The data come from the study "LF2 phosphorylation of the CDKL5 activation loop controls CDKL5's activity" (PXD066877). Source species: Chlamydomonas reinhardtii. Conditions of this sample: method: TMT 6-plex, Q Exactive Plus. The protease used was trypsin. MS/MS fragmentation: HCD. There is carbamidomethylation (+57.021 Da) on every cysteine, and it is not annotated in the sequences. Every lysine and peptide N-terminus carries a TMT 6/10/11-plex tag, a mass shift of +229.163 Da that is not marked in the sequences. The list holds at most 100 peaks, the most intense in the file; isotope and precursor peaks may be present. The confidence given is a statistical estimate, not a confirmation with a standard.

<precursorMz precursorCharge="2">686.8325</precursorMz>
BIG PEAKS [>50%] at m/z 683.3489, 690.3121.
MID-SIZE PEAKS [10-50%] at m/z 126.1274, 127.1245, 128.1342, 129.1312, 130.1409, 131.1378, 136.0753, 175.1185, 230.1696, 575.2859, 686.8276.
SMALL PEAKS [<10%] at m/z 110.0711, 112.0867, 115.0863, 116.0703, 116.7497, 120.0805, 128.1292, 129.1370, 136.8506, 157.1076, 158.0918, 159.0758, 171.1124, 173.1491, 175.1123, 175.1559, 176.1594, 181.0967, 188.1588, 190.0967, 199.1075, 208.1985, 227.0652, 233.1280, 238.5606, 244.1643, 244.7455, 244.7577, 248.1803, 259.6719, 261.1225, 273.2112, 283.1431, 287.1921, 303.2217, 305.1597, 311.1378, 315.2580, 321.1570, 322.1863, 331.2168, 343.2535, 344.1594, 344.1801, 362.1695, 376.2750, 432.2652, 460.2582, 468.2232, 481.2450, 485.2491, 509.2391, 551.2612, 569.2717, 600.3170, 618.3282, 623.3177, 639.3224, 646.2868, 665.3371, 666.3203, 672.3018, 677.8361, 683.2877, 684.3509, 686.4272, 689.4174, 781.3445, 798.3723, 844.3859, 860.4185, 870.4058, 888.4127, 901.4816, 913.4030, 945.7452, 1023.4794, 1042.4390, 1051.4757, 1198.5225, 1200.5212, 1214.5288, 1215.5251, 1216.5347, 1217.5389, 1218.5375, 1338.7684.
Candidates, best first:
  TEDDPTYFR | near certain, 99%
Molecular formula: C58[13C]4H90N13[15N]O21
Monoisotopic mass: 1371.6510 Da
Protein match: Uncharacterized protein (CHLRE_12g511750v5, A8IKV8)
Measured neutral mass: 1371.650 Da
Stretches of unproven order: P5-T6
Assigned peaks: 112.0867 = Imm-R-NH3 | 120.0805 = Imm-F | 126.1274 = tag reporter | 127.1245 = tag reporter | 128.1292 = tag reporter | 128.1342 = tag reporter | 129.1312 = tag reporter | 129.1370 = tag reporter | 130.1409 = tag reporter | 131.1378 = tag reporter | 136.0753 = Imm-Y | 157.1076 = y1-H2O | 158.0918 = y1-NH3 | 171.1124 = PT-CO internal | 175.1185 = y1 | 181.0967 = PT-H2O internal | 199.1075 = PT internal | 230.1696 = cleaved tag | 283.1431 = YF-CO internal | 303.2217 = a1 | 305.1597 = y2-NH3 | 311.1378 = YF internal | 322.1863 = y2 | 331.2168 = b1 | 344.1594 = PTY-H2O internal | 362.1695 = PTY internal | 432.2652 = a2 | 460.2582 = b2 | 468.2232 = y3-NH3 | 485.2491 = y3 | 509.2391 = PTYF internal | 569.2717 = y4-NH3 | 575.2859 = b3 | 665.3371 = y5-H2O | 666.3203 = y5-NH3 | 672.3018 = b4-H2O | 683.3489 = y5 | 684.3509 = y5 iso1 | 686.8276 = parent^2 | 690.3121 = b4 | 781.3445 = y6-NH3 | 798.3723 = y6 | 860.4185 = a6 | 870.4058 = b6-H2O | 888.4127 = b6 | 913.4030 = y7 | 1023.4794 = a7 | 1042.4390 = y8 | 1051.4757 = b7